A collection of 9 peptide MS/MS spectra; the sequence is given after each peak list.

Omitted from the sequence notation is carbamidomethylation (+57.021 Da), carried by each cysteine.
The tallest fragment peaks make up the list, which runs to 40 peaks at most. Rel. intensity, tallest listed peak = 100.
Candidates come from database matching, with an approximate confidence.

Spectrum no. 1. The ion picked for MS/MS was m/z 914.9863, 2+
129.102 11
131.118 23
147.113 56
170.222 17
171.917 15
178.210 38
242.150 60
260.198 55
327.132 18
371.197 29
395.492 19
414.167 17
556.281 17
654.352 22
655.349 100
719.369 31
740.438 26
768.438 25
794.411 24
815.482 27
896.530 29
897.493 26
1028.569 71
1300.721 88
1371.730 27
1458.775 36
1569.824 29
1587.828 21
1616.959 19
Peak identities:
1300.721 y13
1028.569 y10
242.150 b2
147.113 y1
260.198 y2
1458.775 y15
719.369 y7
1569.824 y16-H2O
371.197 b3
1371.730 y14
794.411 y16++
1587.828 y16
129.102 y1-H2O
Top candidate: LQESAGSKLPVGSDEALK - 90%
Theoretical neutral mass: 1827.9578 Da

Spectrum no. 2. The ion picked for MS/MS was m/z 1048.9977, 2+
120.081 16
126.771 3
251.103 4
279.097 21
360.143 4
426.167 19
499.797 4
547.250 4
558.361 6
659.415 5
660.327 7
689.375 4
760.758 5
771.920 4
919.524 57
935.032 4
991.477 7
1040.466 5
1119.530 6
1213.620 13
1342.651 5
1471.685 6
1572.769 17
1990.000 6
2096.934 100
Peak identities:
919.524 y8
279.097 b2
426.167 b3
1572.769 y13
120.081 Imm-F
1213.620 y10
1471.685 y12
558.361 y5
1342.651 y11
659.415 y6
1040.466 prec-NH3++
547.250 PYTGQ internal
251.103 a2
360.143 TEE internal
Top candidate: YDFVTEEYMPYTGQLLK - 99%
Theoretical neutral mass: 2095.9812 Da

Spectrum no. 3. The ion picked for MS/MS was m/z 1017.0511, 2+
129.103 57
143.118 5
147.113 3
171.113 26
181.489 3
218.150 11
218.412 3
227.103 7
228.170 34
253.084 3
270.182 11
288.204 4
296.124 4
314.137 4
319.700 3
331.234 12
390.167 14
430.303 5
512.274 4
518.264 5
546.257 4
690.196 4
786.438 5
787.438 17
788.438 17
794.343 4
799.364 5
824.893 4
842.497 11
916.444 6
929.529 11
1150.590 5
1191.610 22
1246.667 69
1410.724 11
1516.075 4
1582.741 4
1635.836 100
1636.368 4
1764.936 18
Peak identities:
1635.836 y15
1246.667 y12
129.103 y1-H2O
228.170 VK internal
171.113 b2
1191.610 b11
787.438 b7
390.167 PEY internal
331.234 y3
218.150 y2
842.497 y8
929.529 y9
270.182 b3
227.103 PE internal
143.118 a2
518.264 KPEY internal
430.303 y4
296.124 PDT-H2O internal
314.137 PDT internal
512.274 PDTVV internal
147.113 y1
Top candidate: AVVKPEYPGYSPDTVVLAK - 99%
Theoretical neutral mass: 2032.0881 Da

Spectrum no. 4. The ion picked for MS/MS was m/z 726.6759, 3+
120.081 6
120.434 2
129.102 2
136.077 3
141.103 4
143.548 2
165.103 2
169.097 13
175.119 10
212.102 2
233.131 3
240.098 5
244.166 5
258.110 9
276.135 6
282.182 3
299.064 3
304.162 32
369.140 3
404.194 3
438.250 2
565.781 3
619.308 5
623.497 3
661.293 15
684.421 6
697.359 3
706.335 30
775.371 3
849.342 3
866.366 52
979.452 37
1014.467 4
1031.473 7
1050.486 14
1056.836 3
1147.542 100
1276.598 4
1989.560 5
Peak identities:
1147.542 y10
866.366 y7
979.452 y8
304.162 y2
706.335 y6
661.293 b6
1050.486 y9
169.097 PA internal
175.119 y1
258.110 QE internal
1031.473 b9
120.081 Imm-F
276.135 b2
619.308 y5
240.098 QE-H2O internal
1276.598 y11
1014.467 b9-NH3
141.103 PA-CO internal
849.342 y7-NH3
404.194 b3
282.182 PAL internal
Top candidate: FQQEAGLQEPALCSSLDER - 99%
Theoretical neutral mass: 2177.0059 Da

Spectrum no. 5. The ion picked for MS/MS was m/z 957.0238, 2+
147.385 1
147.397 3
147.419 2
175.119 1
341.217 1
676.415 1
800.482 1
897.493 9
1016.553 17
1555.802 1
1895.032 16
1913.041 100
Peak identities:
1913.041 prec
1016.553 y9
897.493 b7
175.119 y1
676.415 y6
341.217 b3
1555.802 y13-NH3
Top candidate: QLVWVRDPNEGFILAR - 90%
Theoretical neutral mass: 1912.0319 Da

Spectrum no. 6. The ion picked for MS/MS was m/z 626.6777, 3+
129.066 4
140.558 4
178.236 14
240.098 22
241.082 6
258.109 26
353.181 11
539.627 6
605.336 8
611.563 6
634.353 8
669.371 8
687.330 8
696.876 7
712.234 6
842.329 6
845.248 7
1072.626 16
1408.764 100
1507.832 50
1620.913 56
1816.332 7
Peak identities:
1408.764 y13
1620.913 y15
1507.832 y14
258.109 b2
240.098 b2-H2O
1072.626 y9
353.181 b3-H2O
605.336 y10++
669.371 y12++
241.082 b2-NH3
129.066 AG internal
Top candidate: EQLVAAGHEQTQAIVKR - 90%
Theoretical neutral mass: 1877.0119 Da

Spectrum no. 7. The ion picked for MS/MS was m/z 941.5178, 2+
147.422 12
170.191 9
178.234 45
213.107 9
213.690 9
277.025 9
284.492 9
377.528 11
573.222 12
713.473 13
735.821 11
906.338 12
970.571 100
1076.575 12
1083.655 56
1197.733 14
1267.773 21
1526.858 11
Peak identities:
970.571 y8
1083.655 y9
1267.773 y11
713.473 y6
Top candidate: IDQEEALLQELAQLRL - 90%
Theoretical neutral mass: 1881.0207 Da

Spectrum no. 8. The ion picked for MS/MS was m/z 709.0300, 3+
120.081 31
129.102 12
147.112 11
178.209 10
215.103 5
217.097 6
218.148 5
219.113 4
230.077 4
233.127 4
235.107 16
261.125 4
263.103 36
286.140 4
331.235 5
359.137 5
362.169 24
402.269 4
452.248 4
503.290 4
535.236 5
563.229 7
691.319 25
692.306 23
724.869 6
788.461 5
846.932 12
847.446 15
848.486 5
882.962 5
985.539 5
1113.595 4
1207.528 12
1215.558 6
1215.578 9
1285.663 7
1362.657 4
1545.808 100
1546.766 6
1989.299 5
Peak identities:
1545.808 y14
263.103 b2
120.081 Imm-F
362.169 b3
235.107 a2
129.102 y1-H2O
846.932 y15++
147.112 y1
1285.663 y12
724.869 y13++
985.539 y9
218.148 y2
215.103 DV internal
848.486 y8
331.235 y3
402.269 y4
219.113 AF internal
286.140 DVA internal
Top candidate: FDVAFPYGDKHEAFVALAK - 99%
Theoretical neutral mass: 2124.0680 Da

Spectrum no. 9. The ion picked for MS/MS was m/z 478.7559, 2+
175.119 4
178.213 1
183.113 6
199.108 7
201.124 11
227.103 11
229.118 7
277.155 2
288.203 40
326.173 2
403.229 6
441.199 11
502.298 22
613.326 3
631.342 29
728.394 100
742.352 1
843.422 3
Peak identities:
728.394 y6
288.203 y2
631.342 y5
502.298 y4
227.103 PE internal
441.199 DPEV internal
201.124 a2
199.108 PE-CO internal
229.118 b2
403.229 y3
175.119 y1
613.326 y5-H2O
843.422 y7
326.173 b3
Top candidate: LDPEVDLR - 99%
Theoretical neutral mass: 955.4975 Da

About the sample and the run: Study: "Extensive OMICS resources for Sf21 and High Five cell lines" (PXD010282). The study's record names Spodoptera frugiperda and Trichoplusia ni. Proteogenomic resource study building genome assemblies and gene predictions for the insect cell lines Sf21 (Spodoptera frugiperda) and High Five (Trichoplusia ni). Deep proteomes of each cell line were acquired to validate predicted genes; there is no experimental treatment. The digesting enzyme was trypsin. Note that fragments of known charge are reported as if singly charged.